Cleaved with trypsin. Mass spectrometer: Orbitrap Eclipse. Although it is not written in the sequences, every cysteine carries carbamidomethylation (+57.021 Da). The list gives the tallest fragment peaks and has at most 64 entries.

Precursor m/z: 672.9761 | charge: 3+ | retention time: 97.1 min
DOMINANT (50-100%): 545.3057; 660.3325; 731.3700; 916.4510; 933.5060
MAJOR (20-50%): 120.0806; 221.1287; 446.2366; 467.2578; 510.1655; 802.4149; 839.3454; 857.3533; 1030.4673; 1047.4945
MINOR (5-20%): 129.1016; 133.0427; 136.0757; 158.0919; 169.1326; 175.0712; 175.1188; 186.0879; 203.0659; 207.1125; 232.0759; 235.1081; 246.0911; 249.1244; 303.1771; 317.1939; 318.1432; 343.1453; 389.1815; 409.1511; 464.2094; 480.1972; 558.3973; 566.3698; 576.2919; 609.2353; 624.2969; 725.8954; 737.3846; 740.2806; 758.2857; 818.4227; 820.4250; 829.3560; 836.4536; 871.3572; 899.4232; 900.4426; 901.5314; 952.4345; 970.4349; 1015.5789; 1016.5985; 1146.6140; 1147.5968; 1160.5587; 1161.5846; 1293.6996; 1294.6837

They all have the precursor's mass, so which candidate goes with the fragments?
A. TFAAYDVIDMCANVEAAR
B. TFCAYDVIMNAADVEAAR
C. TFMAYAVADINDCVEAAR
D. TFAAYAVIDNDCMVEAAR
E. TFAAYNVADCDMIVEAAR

(B)

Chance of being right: 99%
Explained peaks: 120.0806: F immonium, 133.0427: C(cam) immonium, 136.0757: Y immonium, 158.0919: y1-NH3, 175.1188: y1, 186.0879: int NA, 207.1125: int AY-CO, 221.1287: a2, 232.0759: int CA, 235.1081: int AY, 246.0911: int MN, 249.1244: b2, 317.1939: y3, 409.1511: b3, 446.2366: y4, 480.1972: b4, 510.1655: int CAYD, 545.3057: y5, 660.3325: y6, 731.3700: y7, 740.2806: b6-H2O, 758.2857: b6, 802.4149: y8, 829.3560: a7, 839.3454: b7-H2O, 857.3533: b7, 899.4232: y9-NH3, 916.4510: y9, 952.4345: b8-H2O, 970.4349: b8, 1030.4673: y10-NH3, 1047.4945: y10